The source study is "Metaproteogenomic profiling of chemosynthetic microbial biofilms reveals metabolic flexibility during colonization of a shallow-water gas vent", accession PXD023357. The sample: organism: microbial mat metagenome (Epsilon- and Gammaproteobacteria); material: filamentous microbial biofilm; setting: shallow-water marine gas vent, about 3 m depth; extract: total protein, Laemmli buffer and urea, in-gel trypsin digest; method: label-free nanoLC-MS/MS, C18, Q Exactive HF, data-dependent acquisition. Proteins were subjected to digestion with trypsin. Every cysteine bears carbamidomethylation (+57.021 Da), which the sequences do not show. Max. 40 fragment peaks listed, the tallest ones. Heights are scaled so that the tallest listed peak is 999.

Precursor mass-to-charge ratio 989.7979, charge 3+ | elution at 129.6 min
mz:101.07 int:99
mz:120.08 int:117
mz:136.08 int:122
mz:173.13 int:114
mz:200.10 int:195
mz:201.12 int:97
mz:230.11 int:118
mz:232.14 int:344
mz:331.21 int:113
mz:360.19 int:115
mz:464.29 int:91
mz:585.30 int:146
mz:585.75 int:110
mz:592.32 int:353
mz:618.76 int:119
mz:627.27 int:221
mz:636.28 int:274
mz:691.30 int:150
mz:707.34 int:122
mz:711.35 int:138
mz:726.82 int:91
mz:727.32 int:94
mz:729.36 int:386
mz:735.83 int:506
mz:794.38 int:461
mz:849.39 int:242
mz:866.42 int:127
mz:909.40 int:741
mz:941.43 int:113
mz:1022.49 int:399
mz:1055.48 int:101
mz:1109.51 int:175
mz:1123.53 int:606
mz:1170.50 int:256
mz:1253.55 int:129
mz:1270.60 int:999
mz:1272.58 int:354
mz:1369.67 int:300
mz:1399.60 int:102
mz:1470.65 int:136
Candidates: unidentified
Observed mass: 2966.372 Da